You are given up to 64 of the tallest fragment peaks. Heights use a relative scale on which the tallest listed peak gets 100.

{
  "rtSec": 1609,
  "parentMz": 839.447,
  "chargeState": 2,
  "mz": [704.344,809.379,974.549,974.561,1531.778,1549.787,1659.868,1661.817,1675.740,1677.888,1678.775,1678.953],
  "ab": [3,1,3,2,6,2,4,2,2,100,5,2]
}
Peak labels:
prec 1677.89
b(14) 1531.78
b(6) 704.34
y(9) 974.55
Possible identities:
* IRMSTDPSKVSTIDK	possible, 60%
* anything else	possible, 40%

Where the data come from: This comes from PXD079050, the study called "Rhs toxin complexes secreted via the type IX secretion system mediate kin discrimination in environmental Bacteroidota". This sample is of Chryseobacterium nematophagum origin. The sample: material: culture supernatant (secreted proteins); genotype: wild type; time: overnight culture; extract: TCA precipitation. Protein cleavage by trypsin. The instrument used was timsTOF HT.